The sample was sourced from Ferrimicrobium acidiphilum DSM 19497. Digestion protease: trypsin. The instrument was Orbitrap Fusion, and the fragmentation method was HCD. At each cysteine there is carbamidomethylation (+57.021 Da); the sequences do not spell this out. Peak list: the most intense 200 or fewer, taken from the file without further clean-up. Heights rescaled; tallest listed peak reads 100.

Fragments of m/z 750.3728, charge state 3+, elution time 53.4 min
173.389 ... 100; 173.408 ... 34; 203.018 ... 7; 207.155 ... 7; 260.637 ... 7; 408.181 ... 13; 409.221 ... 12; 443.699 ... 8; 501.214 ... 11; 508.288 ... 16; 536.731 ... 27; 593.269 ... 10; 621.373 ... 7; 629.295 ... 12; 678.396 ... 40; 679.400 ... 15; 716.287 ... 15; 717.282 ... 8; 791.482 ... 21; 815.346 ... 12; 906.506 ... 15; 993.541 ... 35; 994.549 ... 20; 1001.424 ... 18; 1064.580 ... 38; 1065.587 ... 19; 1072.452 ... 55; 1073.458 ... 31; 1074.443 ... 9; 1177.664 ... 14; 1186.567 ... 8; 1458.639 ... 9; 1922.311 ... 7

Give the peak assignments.
y3 +FSR 409.221 | y4 +V 508.288 | y5 +I 621.373 | y6 +G 678.396 | y7 +L 791.482 | y8 +D 906.506 | y9 +S 993.541 | y10 +A 1064.580 | y11 +L 1177.664 | b6 716.287 | b7 +V 815.346 | b7^2 408.181 | b8^2 +A 443.699 | b9 +D 1001.424 | b9^2 501.214 | b10 +A 1072.452 | b10^2 536.731 | b11^2 +L 593.269 | b14 +ASD 1458.639 | y6 13C 679.400 | y9 13C 994.549 | y10 13C 1065.587 | b10 13C 1073.458

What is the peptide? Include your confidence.
#1 HNMGFEVADALASDLGIVFSR - 99%

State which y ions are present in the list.
y3, y4, y5, y6, y7, y8, y9, y10 and y11.

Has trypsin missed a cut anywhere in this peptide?
Missed cleavages: none.

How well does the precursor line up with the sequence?
A theoretical m/z of 750.3722 puts the error at +0.9 ppm.

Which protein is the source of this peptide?
Peptidyl-tRNA hydrolase (pth, A0A0D8FVC3), residues 22 to 42.